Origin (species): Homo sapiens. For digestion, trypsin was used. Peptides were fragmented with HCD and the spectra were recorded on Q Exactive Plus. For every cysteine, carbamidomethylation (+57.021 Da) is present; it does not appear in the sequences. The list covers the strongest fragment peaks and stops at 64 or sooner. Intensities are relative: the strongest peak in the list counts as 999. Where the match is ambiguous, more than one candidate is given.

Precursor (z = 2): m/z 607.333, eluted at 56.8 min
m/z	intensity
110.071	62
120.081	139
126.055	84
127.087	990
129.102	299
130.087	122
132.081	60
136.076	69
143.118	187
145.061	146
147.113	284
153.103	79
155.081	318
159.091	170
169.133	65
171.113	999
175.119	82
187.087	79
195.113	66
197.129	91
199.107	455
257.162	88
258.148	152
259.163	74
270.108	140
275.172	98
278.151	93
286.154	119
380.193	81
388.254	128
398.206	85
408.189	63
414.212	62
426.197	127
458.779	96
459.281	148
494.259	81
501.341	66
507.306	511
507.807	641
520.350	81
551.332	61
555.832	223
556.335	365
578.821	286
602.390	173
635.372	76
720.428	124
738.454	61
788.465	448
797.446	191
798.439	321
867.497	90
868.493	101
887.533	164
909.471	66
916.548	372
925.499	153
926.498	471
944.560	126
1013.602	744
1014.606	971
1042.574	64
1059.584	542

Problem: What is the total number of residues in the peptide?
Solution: Its length is 11 residues.

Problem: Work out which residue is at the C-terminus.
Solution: Lysine [K].

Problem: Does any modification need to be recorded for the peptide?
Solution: Yes. The peptide carries the following: deamidation on N3.

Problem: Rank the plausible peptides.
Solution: GPN[Deamidated]GVWTLLQK (almost certain)

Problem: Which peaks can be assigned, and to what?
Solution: 127.09 (a2), 129.10 (y1-H2O), 130.09 (y1-NH3), 147.11 (y1), 155.08 (b2), 159.09 (imm(W)), 257.16 (y2-H2O), 258.15 (y2-NH3), 270.11 (b3), 275.17 (y2), 388.25 (y3), 398.21 (a5), 408.19 (b5-H2O), 426.20 (b5), 501.34 (y4), 578.82 (y10(2+)), 602.39 (y5), 788.47 (y6), 887.53 (y7), 944.56 (y8), 1059.58 (y9)

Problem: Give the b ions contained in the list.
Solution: b2, b3 and b5.

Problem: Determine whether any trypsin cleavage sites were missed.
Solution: Missed sites: 0.

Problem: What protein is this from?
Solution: NAD-dependent protein deacetylase sirtuin-7 (SIRT7, Q9NRC8), residues 121 to 131.